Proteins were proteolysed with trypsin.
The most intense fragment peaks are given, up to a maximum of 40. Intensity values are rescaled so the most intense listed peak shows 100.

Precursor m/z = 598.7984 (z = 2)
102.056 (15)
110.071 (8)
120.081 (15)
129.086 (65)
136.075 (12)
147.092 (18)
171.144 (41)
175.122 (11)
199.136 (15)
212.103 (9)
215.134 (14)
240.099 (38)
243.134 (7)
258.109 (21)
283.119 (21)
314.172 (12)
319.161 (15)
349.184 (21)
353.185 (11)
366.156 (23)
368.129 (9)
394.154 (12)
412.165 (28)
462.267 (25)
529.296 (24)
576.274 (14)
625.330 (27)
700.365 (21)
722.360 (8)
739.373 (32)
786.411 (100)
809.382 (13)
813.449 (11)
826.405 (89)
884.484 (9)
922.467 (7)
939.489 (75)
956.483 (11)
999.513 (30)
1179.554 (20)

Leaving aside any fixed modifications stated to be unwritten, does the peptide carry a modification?
No modification to report.

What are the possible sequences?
{"EQLSNYLSSR": "high, 99%"}

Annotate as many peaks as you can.
102.06 a1+ | 136.08 imm(Y) | 240.10 b2-H2O+ | 258.11 b2+ | 349.18 y3+ | 353.19 b3-H2O+ | 462.27 y4+ | 625.33 y5+ | 739.37 y6+ | 809.38 y7-NH3+ | 826.41 y7+ | 922.47 y8-NH3+ | 939.49 y8+